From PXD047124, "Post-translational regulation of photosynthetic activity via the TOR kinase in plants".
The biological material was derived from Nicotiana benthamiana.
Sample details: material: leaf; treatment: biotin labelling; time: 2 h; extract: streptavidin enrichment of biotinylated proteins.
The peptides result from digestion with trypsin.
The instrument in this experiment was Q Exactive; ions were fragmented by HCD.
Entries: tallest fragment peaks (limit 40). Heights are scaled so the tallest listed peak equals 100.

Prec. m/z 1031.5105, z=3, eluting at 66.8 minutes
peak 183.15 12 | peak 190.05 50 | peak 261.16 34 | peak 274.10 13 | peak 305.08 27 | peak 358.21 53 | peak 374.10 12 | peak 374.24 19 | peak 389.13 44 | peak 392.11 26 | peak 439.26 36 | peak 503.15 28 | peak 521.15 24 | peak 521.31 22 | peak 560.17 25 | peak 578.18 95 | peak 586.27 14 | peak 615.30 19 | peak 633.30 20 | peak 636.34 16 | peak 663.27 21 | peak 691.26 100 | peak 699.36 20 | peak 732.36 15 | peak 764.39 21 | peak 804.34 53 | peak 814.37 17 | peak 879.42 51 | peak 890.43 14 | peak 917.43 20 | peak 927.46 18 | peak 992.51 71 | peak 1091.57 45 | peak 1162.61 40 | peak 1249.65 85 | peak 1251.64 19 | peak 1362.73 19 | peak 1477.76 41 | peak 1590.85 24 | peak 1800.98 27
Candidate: (+42.01)-M(+15.99)DSEGILLGM(+15.99)GNPLLDISAVIDQDFLNK (confidence 0.99)
PTMs: acetylation on the N-terminus, oxidation on M1 and oxidation on M10
Molecular formula: C134H218N32O47S2
Monoisotopic mass: 3091.5094 Da
Precursor mass error: +0.1 ppm
Intensity explained: 83%
Bond coverage: 22 of 27
From protein: Adenosine kinase (Q5DKU6)
Protein positions: 1-28
Peak identities:
peak 183.15 12 "unassigned" | peak 190.05 50 "b1" | peak 261.16 34 "y2" | peak 274.10 13 "int. SEG" | peak 305.08 27 "b2" | peak 358.21 53 "unassigned" | peak 374.10 12 "b3-H2O" | peak 374.24 19 "y3" | peak 389.13 44 "int. DSEG" | peak 392.11 26 "b3" | peak 439.26 36 "int. PLLD" | peak 503.15 28 "b4-H2O" | peak 521.15 24 "b4" | peak 521.31 22 "y4" | peak 560.17 25 "b5-H2O" | peak 578.18 95 "b5" | peak 586.27 14 "unassigned" | peak 615.30 19 "unassigned" | peak 633.30 20 "unassigned" | peak 636.34 16 "y5" | peak 663.27 21 "a6" | peak 691.26 100 "b6" | peak 699.36 20 "unassigned" | peak 732.36 15 "unassigned" | peak 764.39 21 "y6" | peak 804.34 53 "b7" | peak 814.37 17 "unassigned" | peak 879.42 51 "y7" | peak 890.43 14 "unassigned" | peak 917.43 20 "b8" | peak 927.46 18 "unassigned" | peak 992.51 71 "y8" | peak 1091.57 45 "y9" | peak 1162.61 40 "y10" | peak 1249.65 85 "y11" | peak 1251.64 19 "unassigned" | peak 1362.73 19 "y12" | peak 1477.76 41 "y13" | peak 1590.85 24 "y14" | peak 1800.98 27 "y16"